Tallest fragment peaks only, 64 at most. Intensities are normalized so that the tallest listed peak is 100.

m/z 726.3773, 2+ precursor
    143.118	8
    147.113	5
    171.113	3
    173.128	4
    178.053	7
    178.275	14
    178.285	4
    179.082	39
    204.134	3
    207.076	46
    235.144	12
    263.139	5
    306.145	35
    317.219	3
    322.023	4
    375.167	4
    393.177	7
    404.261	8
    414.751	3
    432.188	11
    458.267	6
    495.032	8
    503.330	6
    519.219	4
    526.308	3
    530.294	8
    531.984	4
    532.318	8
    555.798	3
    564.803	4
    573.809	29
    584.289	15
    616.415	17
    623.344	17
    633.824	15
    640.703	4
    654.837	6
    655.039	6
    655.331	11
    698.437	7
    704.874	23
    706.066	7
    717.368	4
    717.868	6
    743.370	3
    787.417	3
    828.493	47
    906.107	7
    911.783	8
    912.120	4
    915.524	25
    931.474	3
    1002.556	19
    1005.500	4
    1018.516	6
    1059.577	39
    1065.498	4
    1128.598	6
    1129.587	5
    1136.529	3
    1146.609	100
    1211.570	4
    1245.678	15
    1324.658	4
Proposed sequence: [Carbamyl]-YVSGSSPDLVTRK
Chance of being right: 80%
Neutral mass: 1450.740 Da
Fragment annotation:
147.113	y1
404.261	y3
503.330	y4
616.415	y5
828.493	y7
414.751	y7^2+
915.524	y8
458.267	y8^2+
1002.556	y9
1059.577	y10
530.294	y10^2+
1146.609	y11
573.809	y11^2+
1245.678	y12
623.344	y12^2+
207.076	b1
306.145	b2
393.177	b3
1128.598	y11-H2O
1129.587	y11-NH3
564.803	y11-H2O^2+
375.167	b3-H2O
432.188	b4-H2O
519.219	b5-H2O
179.082	a1
717.368	parent-H2O^2+
717.868	parent-NH3^2+

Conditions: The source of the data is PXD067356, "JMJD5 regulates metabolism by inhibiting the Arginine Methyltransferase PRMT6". Species in the dataset: Homo sapiens and Mus musculus. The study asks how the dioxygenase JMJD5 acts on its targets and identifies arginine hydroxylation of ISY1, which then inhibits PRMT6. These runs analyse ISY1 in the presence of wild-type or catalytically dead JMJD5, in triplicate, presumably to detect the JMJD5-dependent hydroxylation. Sample details: genotype: JMJD5 catalytically dead mutant. Proteins were digested with trypsin. These are HCD spectra acquired on Orbitrap Fusion Lumos.